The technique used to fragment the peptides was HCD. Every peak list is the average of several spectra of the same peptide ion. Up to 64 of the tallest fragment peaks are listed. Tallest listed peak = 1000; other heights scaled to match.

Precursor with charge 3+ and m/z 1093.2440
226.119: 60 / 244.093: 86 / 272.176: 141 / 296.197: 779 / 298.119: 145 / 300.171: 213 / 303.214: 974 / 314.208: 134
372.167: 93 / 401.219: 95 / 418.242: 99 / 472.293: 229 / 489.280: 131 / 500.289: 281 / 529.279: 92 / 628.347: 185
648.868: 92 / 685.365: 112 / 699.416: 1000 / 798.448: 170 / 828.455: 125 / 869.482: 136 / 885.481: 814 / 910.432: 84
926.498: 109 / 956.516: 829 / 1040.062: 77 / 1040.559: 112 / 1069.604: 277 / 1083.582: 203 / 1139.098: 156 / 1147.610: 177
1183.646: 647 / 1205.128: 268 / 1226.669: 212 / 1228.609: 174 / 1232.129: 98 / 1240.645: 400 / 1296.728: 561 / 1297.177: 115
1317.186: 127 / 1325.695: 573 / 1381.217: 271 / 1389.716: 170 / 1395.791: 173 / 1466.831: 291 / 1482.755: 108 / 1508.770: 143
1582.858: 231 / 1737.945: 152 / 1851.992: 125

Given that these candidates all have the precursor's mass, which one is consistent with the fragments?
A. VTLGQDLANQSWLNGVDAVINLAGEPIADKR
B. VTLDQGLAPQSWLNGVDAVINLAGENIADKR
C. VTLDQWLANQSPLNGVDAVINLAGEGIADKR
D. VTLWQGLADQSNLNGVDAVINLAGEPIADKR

D: VTLWQGLADQSNLNGVDAVINLAGEPIADKR.

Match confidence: high, 99%
Fragment matches: 303.214: y2, 418.242: y3, 489.280: y4, 699.416: y6, 828.455: y7, 885.481: y8, 956.516: y9, 1069.604: y10, 1183.646: y11, 1296.728: y12, 648.868: y12++, 1395.791: y13, 1466.831: y14, 1737.945: y17, 1851.992: y18, 926.498: y18++, 1040.062: y20++, 1083.582: y21++, 1147.610: y22++, 1205.128: y23++, 1240.645: y24++, 1297.177: y25++, 1325.695: y26++, 1389.716: y27++, 1482.755: y28++, 314.208: b3, 500.289: b4, 628.347: b5, 685.365: b6, 798.448: b7, 869.482: b8, 401.219: y3-NH3, 1139.098: y22-NH3++, 1232.129: y24-NH3++, 1317.186: y26-NH3++, 1381.217: y27-NH3++, 296.197: b3-H2O, 472.293: a4, 244.093: internal DQ, 272.176: internal LW-CO, 300.171: internal LW, 372.167: internal WQG, 529.279: internal TLWQ, 1040.559: y20++ M+1